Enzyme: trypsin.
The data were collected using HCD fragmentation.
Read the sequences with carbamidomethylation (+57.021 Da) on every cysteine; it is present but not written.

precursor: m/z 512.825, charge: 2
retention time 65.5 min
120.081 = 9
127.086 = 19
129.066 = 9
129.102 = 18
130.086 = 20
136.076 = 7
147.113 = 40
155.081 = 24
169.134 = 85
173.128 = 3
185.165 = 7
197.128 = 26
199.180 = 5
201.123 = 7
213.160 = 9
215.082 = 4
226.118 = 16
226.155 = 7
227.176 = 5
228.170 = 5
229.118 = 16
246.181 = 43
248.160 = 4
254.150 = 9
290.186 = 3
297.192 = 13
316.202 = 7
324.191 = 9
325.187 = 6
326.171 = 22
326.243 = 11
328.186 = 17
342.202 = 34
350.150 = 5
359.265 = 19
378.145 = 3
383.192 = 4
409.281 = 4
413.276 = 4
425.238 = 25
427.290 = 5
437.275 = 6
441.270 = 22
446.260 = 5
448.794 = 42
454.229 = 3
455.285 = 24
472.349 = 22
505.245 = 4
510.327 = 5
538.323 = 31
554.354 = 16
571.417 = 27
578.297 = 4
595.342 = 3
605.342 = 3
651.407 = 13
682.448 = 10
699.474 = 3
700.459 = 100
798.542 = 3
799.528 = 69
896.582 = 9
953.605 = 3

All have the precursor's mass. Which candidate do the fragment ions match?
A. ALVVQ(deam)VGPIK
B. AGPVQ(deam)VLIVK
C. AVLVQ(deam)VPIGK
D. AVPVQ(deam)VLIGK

Candidate B, AGPVQ(deam)VLIVK.

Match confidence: 99%
Matched peaks:
  127.09 internal-GP-CO
  129.07 b2
  129.10 y1-H2O
  130.09 y1-NH3
  147.11 y1
  155.08 internal-GP
  169.13 internal-PV-CO
  185.17 internal-VL-CO
  197.13 internal-PV
  199.18 internal-LI-CO
  201.12 internal-VQ(deam)-CO
  213.16 internal-VL
  226.12 b3
  227.18 internal-LI
  228.17 y2-H2O
  229.12 internal-VQ(deam)
  246.18 y2
  254.15 internal-GPV
  297.19 a4
  325.19 b4
  326.17 internal-PVQ(deam)
  326.24 internal-VLI
  328.19 internal-VQ(deam)V
  342.20 internal-Q(deam)VL
  359.27 y3
  383.19 internal-GPVQ(deam)
  425.24 internal-PVQ(deam)V
  441.27 internal-VQ(deam)VL
  448.79 y8++
  454.23 b5
  455.29 internal-Q(deam)VLI
  472.35 y4
  538.32 internal-PVQ(deam)VL
  571.42 y5
  651.41 internal-PVQ(deam)VLI
  700.46 y6
  799.53 y7
  896.58 y8
  953.61 y9